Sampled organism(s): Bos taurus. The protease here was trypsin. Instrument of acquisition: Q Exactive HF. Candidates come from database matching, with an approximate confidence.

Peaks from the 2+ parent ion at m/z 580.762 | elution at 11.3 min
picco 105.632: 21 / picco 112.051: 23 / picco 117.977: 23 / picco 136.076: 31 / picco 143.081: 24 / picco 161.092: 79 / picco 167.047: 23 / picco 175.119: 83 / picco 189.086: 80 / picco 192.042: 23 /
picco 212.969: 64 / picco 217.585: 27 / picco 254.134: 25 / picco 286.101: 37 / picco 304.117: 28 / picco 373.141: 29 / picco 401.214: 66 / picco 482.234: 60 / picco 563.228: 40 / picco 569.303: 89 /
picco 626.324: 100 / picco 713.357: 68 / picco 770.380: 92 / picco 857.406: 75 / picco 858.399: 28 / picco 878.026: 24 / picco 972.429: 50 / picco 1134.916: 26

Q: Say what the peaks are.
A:
- y6, 626.324
- y8, 770.380
- y5, 569.303
- y1, 175.119
- b2, 189.086
- a2, 161.092
- y9, 857.406
- y7, 713.357
- y3, 401.214
- y10, 972.429
- b3-H2O, 286.101
- b3, 304.117

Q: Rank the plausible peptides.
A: TSDSGSGPAPER
P(correct): 99%

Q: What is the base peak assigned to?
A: Identity of m/z 626.324: y6 - the last 6 residues (GPAPER), charge 1+.

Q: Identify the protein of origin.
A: Protein-serine/threonine kinase (PDK1, A0A3Q1LYU1), residues 31 to 42.

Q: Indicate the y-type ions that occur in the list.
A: y1, y3, y5, y6, y7, y8, y9 and y10.

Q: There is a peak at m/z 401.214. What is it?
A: At m/z 401.214 the ion is y3, which denotes the last 3 residues (PER), charge 1+.